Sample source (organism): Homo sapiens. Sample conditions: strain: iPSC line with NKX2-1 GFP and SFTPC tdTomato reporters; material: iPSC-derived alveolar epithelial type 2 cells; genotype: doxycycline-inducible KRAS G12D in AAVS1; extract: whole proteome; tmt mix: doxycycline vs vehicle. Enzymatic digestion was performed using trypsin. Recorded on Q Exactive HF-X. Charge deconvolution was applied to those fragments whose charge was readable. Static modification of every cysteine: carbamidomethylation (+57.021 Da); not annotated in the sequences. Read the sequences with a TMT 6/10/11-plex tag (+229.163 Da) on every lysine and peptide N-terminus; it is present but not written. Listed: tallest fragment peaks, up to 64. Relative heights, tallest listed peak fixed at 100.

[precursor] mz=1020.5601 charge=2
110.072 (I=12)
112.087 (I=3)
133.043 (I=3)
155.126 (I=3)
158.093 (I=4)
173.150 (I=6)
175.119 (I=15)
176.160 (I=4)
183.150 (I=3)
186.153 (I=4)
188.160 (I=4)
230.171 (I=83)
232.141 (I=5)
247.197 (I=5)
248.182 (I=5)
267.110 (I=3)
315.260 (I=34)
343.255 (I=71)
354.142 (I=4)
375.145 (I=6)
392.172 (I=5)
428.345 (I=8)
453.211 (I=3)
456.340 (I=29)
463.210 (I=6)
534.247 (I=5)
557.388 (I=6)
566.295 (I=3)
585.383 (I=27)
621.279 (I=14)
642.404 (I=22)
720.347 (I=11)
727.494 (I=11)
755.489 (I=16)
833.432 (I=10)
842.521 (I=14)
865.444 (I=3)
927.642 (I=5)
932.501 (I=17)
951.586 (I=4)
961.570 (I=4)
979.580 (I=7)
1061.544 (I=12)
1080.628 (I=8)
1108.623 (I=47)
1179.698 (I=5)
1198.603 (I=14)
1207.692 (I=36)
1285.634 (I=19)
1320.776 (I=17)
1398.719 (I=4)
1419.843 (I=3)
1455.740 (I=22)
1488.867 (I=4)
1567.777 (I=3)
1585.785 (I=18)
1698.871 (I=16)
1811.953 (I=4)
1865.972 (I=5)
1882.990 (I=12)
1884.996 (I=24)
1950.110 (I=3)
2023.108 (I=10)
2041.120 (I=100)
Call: LIEGLSHEVIVSAACGR
Posterior probability: 99%
Formula: C85[13C]4H151N24[15N]O27S | Error: +1.0 ppm | Matched intensity: 73% | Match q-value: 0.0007 | Protein's organism: Homo sapiens | Observed mass: 2039.106 Da | Residues whose order the peaks leave open: none
Peak assignments: imm H 110.072, imm R-NH3 112.087, imm C(cam) 133.043, y1-NH3 158.093, y1 175.119, whole tag 230.171, y2 232.141, int(HE) 267.110, a1 315.260, b1 343.255, int(SHE) 354.142, y3-NH3 375.145, y3 392.172, a2 428.345, int(SHEV) 453.211, b2 456.340, y4 463.210, y5 534.247, a3 557.388, b3 585.383, y6 621.279, b4 642.404, y7 720.347, a5 727.494, b5 755.489, y8 833.432, b6 842.521, y9 932.501, a7 951.586, b7-H2O 961.570, b7 979.580, y10 1061.544, a8 1080.628, b8 1108.623, a9 1179.698, y11 1198.603, b9 1207.692, y12 1285.634, b10 1320.776, y13 1398.719, b11 1419.843, y14 1455.740, b12-H2O 1488.867